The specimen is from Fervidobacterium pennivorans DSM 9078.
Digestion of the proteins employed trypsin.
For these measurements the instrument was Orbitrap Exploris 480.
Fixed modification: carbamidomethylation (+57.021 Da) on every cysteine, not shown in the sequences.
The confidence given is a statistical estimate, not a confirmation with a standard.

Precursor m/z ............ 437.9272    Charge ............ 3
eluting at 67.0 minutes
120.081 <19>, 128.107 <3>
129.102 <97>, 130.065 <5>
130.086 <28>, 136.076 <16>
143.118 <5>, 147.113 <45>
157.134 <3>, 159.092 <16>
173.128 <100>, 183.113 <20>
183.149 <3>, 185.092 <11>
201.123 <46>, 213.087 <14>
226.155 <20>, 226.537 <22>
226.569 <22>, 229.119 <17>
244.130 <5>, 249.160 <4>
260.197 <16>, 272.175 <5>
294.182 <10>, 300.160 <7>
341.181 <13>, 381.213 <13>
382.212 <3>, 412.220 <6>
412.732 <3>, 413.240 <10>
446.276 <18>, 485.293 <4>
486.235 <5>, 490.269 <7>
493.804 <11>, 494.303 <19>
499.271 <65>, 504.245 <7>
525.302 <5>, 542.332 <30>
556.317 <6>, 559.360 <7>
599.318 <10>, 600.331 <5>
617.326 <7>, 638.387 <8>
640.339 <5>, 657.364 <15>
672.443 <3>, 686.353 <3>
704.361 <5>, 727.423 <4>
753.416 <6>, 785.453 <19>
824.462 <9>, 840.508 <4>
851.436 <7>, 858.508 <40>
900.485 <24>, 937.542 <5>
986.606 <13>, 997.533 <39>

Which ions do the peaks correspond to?
y1-18 129.102 | y1-17 130.086 | y1 147.113 | W immonium 159.092 | a2 201.123 | b2 229.119 | y2 260.197 | int DPK 341.181 | int PKGE 412.220 | int GEII 413.240 | y3 446.276 | y8-17^2 485.293 | y8^2 493.804 | int PKGEI 525.302 | y9^2 542.332 | y4 559.360 | int PKGEII 638.387 | y5 672.443 | b7 753.416 | y7 858.508 | y8 986.606

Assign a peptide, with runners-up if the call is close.
IDPKGEIIWLK
Confidence in the match: almost certain

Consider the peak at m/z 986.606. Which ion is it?
m/z 986.606: y8, the last 8 residues (KGEIIWLK), charge 1+.